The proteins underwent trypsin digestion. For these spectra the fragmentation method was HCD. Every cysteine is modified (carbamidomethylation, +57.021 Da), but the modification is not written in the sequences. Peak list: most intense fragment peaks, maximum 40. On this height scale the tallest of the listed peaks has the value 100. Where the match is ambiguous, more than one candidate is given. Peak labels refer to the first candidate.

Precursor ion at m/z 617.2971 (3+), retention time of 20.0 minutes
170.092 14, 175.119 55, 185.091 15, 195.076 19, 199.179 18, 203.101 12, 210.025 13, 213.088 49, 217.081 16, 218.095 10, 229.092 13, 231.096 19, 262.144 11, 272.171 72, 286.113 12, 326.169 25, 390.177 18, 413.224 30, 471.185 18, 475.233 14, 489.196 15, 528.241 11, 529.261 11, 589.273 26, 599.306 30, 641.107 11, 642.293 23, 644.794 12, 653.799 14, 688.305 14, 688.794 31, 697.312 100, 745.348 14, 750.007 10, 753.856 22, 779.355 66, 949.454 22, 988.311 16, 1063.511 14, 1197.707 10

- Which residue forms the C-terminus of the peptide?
  Residue: arginine (R).

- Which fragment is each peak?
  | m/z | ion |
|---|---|
| 175.119 | y1 |
| 203.101 | a2 |
| 213.088 | b2-18 |
| 217.081 | SE internal |
| 229.092 | NN internal |
| 231.096 | b2 |
| 286.113 | NNG internal |
| 326.169 | b3-18 |
| 390.177 | y6(2+) |
| 413.224 | y3 |
| 475.233 | y8(2+) |
| 589.273 | y10(2+) |
| 642.293 | y5 |
| 644.794 | y11-18(2+) |
| 653.799 | y11(2+) |
| 688.305 | y12-18(2+) |
| 688.794 | y12-17(2+) |
| 697.312 | y12(2+) |
| 745.348 | y13-17(2+) |
| 753.856 | y13(2+) |
| 779.355 | y6 |
| 949.454 | y8 |
| 1063.511 | y9 |

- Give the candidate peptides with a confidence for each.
  ETLISENNGLHNDTHR (secure, 99%)